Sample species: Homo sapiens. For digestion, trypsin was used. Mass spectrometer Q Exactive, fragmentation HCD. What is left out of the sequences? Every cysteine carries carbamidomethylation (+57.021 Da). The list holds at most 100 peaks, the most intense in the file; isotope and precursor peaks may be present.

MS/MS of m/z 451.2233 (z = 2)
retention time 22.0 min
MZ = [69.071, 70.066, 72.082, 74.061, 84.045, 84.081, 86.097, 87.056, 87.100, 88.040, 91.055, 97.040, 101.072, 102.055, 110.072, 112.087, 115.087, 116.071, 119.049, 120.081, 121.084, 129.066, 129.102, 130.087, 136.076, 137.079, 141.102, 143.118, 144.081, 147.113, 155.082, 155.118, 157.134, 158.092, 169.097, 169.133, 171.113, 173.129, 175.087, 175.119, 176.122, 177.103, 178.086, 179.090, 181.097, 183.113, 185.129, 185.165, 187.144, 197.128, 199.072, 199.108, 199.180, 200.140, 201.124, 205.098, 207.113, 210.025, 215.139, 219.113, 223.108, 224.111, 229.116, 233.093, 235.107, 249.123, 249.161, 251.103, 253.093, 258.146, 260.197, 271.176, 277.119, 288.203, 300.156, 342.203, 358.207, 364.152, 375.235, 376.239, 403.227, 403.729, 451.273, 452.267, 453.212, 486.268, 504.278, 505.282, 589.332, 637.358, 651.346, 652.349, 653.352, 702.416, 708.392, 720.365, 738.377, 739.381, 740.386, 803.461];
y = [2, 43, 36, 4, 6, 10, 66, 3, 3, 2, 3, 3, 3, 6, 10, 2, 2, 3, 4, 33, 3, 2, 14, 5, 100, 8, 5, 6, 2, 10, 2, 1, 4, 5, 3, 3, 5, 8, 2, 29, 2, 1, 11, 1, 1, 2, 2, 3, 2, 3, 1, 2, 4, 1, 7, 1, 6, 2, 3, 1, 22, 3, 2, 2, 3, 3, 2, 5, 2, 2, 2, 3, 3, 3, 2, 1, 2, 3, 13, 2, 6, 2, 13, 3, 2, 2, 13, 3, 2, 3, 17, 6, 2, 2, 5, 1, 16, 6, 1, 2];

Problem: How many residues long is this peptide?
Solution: 7 residues.

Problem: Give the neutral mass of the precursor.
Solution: 900.432 Da; that is (m/z − 1.00728) times 2.

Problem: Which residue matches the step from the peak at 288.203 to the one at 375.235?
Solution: The interval measures 87.032 and matches serine (S), residue mass 87.032.

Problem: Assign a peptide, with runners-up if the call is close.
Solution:
1. YSFESIR (very strong)

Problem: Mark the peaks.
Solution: 136.076: immonium Y, 86.097: immonium L/I, 120.081: immonium F, 175.119: y1, 223.108: a2, 651.346: y5, 738.377: y6, 375.235: y3, 504.278: y4, 173.129: int. SI-CO, 137.079: immonium Y 13C, 201.124: int. SI, 739.381: y6 13C, 207.113: int. SF-CO, 652.349: y5 13C, 84.045: immonium E-H2O, 102.055: immonium E, 158.092: y1-NH3, 251.103: b2, 288.203: y2, 249.123: int. FE-CO, 87.100: immonium L/I 13C, 505.282: y4 13C, 271.176: y2-NH3, 224.111: a2 13C, 121.084: immonium F 13C, 277.119: int. FE, 235.107: int. SF, 364.152: int. SFE, 358.207: y3-NH3, 376.239: y3 13C, 183.113: int. SI-H2O, 112.087: immonium R-NH3, 486.268: y4-H2O, 653.352: y5 13C2, 176.122: y1 13C, 233.093: b2-H2O, 740.386: y6 13C2, 720.365: y6-H2O

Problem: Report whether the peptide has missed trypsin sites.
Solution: Count: 0.

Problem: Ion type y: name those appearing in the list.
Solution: y1, y2, y3, y4, y5 and y6.

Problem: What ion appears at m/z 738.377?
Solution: The m/z 738.377 peak is y6, meaning the last 6 residues (SFESIR), charge 1+.

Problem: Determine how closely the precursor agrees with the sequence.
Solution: We calculate m/z 451.2243, so the error is -2.3 ppm.